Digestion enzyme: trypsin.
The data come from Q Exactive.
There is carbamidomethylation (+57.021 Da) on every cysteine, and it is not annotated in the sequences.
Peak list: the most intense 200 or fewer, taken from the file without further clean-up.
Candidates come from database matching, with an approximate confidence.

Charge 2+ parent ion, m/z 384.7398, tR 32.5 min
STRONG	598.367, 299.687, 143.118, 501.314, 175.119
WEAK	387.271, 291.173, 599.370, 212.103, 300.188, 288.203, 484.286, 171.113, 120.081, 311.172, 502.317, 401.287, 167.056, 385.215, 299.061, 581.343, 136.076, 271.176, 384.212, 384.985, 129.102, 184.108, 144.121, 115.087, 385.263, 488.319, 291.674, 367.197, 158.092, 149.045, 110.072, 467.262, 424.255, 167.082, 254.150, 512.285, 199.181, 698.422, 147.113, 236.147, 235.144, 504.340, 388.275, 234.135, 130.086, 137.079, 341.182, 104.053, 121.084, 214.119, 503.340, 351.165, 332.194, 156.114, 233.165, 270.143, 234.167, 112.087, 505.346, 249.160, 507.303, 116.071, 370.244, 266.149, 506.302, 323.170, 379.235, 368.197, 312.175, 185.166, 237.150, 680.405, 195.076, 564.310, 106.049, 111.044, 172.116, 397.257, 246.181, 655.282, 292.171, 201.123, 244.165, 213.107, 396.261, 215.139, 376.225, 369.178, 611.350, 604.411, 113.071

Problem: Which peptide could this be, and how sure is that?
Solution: {"GIPNVLR": "secure"}

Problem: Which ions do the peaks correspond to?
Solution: 112.087 immonium R-NH3, 143.118 a2, 144.121 a2 iso1, 158.092 y1-NH3, 171.113 b2, 172.116 b2 iso1, 175.119 y1, 184.108 internal PN-CO, 212.103 internal PN, 213.107 internal PN iso1, 214.119 internal NV, 271.176 y2-NH3, 288.203 y2, 291.173 y5-NH3++, 291.674 y5-NH3++ iso1, 299.687 y5++, 300.188 y5++ iso1, 311.172 internal PNV, 312.175 internal PNV iso1, 370.244 y3-NH3, 376.225 prec-NH3++, 387.271 y3, 388.275 y3 iso1, 424.255 internal IPNV, 484.286 y4-NH3, 501.314 y4, 502.317 y4 iso1, 581.343 y5-NH3, 598.367 y5, 599.370 y5 iso1